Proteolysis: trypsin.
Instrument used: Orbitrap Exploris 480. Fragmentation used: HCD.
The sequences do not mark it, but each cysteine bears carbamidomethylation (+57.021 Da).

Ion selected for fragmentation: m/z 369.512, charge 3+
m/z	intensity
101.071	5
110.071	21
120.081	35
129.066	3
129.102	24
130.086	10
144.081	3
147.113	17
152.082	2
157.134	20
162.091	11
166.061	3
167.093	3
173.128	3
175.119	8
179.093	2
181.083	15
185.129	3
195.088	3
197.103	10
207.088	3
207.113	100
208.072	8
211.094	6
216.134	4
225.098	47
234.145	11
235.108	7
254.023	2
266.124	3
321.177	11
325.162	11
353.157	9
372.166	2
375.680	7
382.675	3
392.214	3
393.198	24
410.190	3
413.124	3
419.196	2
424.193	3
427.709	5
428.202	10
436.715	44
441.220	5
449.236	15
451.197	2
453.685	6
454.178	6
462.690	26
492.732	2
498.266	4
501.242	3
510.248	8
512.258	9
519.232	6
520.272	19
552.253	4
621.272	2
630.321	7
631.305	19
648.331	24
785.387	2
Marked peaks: immonium Q 101.071, immonium H 110.071, immonium F 120.081, internal AG 129.066, y1-H2O 129.102, y1-NH3 130.086, y1 147.113, internal SH-CO 197.103, internal SH-H2O 207.088, a2 207.113, y2-H2O 216.134, internal SH 225.098, y2 234.145, b2 235.108, internal HQ 266.124, y3 321.177, internal SHQ 353.157, internal FSH 372.166, y4 392.214, y8++ 393.198, internal SHQA 424.193, y9-H2O++ 427.709, y9-NH3++ 428.202, y9++ 436.715, y5 449.236, y10-H2O++ 501.242, y10++ 510.248, y6 520.272, y7-H2O 630.321, y7-NH3 631.305, y7 648.331, y8 785.387
Match: SFSHQAGASSK (99%)
Molecular formula: C46H71N15O17
Intensity explained: 73%
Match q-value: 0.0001
Precursor neutral mass: 1105.514 Da